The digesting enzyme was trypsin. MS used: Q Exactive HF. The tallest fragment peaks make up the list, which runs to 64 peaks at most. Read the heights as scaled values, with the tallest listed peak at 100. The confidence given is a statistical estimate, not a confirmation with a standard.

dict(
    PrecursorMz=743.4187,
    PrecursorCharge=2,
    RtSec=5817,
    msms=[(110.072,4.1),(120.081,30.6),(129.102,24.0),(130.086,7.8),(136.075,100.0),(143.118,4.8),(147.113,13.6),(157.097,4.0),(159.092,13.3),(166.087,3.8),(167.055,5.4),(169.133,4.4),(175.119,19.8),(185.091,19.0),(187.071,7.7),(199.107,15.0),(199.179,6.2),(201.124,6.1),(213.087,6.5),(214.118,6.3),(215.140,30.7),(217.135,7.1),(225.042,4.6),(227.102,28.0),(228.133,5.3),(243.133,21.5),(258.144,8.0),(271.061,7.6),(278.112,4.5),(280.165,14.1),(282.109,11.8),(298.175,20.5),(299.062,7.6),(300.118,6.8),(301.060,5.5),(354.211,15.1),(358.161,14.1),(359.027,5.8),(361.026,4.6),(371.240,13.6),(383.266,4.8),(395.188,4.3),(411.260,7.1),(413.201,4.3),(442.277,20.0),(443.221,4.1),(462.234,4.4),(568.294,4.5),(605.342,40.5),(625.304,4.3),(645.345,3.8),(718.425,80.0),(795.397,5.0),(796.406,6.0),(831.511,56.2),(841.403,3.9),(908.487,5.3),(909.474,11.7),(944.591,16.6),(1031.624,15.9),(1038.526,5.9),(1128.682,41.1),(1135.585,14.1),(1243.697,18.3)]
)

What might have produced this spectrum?
LEDPSLIIYAPVR (0.99)

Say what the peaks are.
Y immonium = 136.075; int. PS-CO = 157.097; y_1 = 175.119; int. PS = 185.091; int. SL = 201.124; int. DP = 213.087; a_2 = 215.140; b_2 = 243.133; int. PSL-H2O = 280.165; int. DPS-H2O = 282.109; int. PSL = 298.175; int. DPS = 300.118; y_3-NH3 = 354.211; b_3 = 358.161; y_3 = 371.240; int. PSLI = 411.260; int. DPSL = 413.201; y_4 = 442.277; y_5 = 605.342; y_6 = 718.425; y_7 = 831.511; y_8 = 944.591; y_9 = 1031.624; y_10 = 1128.682; y_11 = 1243.697
Further peaks fit a co-eluting peptide: EGYPEIGLYWEK (2+), giving y_1 = 147.113; b_2 = 187.071; y_3 = 462.234; y_4 = 625.304; y_6 = 795.397; y_7 = 908.487